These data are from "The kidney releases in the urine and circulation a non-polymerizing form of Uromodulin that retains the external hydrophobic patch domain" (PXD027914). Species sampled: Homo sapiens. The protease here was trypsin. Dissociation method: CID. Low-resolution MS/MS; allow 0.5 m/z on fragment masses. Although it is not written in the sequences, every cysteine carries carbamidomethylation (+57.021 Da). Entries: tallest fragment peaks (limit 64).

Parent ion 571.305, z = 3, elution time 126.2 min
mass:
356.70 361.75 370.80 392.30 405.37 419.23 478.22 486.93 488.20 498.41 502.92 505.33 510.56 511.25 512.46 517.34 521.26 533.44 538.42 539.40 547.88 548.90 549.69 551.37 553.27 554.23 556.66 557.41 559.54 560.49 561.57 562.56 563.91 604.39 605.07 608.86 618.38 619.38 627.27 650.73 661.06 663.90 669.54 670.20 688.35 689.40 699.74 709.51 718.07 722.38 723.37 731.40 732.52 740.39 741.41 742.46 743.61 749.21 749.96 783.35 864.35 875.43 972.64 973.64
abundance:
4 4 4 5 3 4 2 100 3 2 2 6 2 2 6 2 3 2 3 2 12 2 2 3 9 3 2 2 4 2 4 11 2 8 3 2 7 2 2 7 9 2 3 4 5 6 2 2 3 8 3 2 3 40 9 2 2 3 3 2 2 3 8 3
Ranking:
- FHTPSGIPWALLNMK (confidence 99%)
Modified residues: none; Formula: C81H122N20O19S; Monoisotopic mass: 1710.8916 Da; Source protein: Mannosyl-oligosaccharide 1,2-alpha-mannosidase IA (MAN1A1, P33908); Taxon: Homo sapiens; Peptide ends: one end was not made by the enzyme
Peaks accounted for: y3 at 392.30, y4 at 505.33, y5 at 618.38, y6 at 689.40, y7 at 875.43, y8 at 972.64, y8++ at 486.93, b7 at 740.39, b7++ at 370.80, b8++ at 419.23, b9++ at 512.46, b10++ at 547.88, b11++ at 604.39, b12++ at 661.06, b13++ at 718.07, b5-NH3 at 553.27, b7-H2O at 722.38, b5-NH3 isotope at 554.23, y5 isotope at 619.38, b7-H2O isotope at 723.37, b7 isotope at 741.41, y8 isotope at 973.64